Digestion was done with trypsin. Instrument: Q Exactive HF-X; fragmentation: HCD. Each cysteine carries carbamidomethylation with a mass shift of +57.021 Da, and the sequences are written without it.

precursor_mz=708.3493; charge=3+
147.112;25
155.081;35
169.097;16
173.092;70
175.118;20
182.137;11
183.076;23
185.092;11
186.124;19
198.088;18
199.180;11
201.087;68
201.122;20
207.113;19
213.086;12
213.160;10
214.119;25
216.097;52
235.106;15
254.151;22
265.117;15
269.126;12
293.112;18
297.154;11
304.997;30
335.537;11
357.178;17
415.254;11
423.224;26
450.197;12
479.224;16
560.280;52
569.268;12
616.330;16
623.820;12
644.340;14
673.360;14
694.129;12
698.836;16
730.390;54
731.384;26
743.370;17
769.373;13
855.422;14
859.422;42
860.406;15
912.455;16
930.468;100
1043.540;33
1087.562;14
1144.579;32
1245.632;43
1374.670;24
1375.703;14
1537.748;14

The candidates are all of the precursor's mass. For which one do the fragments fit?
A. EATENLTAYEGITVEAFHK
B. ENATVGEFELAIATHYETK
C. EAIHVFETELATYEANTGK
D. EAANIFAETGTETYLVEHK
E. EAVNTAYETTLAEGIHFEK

E, i.e. EAVNTAYETTLAEGIHFEK. Compare the matched b and y ions: 3 for A, 1 for B, 2 for C, 4 for D and 16 for E.

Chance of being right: 0.99
Ions assigned:
147.112 → y1
423.224 → y3
560.280 → y4
673.360 → y5
730.390 → y6
859.422 → y7
930.468 → y8
1043.540 → y9
1144.579 → y10
1245.632 → y11
1374.670 → y12
1537.748 → y13
769.373 → y13 2+
855.422 → y15 2+
912.455 → y16 2+
201.087 → b2
357.178 → y6-NH3 2+
183.076 → b2-H2O
569.268 → b6-NH3
173.092 → a2
186.124 → int(VN-CO)
198.088 → int(NT-H2O)
207.113 → int(AY-CO)
214.119 → int(VN)
216.097 → int(NT)
235.106 → int(AY)
265.117 → int(YE-CO)
293.112 → int(YE)
450.197 → int(NTAY)